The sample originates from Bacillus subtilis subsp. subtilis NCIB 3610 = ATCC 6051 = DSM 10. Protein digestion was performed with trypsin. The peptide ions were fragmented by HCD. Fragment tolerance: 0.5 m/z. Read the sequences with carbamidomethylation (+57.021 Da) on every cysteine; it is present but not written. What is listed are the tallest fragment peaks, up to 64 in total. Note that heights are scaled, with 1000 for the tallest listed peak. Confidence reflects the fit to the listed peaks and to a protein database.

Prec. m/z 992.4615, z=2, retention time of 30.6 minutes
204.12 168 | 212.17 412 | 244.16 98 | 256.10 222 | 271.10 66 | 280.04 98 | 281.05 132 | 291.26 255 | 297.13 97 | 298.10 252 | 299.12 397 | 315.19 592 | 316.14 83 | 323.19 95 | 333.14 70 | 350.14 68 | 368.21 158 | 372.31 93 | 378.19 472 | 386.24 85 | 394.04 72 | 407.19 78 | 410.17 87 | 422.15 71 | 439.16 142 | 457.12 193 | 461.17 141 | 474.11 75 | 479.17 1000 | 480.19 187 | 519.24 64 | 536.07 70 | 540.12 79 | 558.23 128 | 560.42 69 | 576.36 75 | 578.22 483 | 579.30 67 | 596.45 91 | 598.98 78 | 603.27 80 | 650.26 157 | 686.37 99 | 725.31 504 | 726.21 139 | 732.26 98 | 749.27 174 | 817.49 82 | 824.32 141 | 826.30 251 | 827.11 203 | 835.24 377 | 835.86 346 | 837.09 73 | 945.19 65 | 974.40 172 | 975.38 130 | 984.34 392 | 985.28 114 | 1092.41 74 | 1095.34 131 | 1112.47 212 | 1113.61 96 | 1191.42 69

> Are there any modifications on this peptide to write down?
None to report.

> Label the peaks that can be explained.
204.12 y2 +GK, 291.26 y3 +S, 378.19 y4 +S, 479.17 y5 +T, 578.22 y6 +V, 725.31 y7 +F, 824.32 y8 +V, 984.34 y9 +C, 1112.47 y10 +Q, 686.37 y13^2+ +SAT, 835.24 y16^2+ +PNS, 315.19 b3 +NAE, 461.17 y5-H2O, 560.42 y6-H2O, 297.13 b3-H2O, 298.10 b3-NH3, 394.04 b4-H2O, 480.19 y5 13C, 579.30 y6 13C, 726.21 y7 13C, 985.28 y9 13C, 1113.61 y10 13C

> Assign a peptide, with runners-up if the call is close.
1. NAEPNSSATQCVFVTSSGK	high, 99%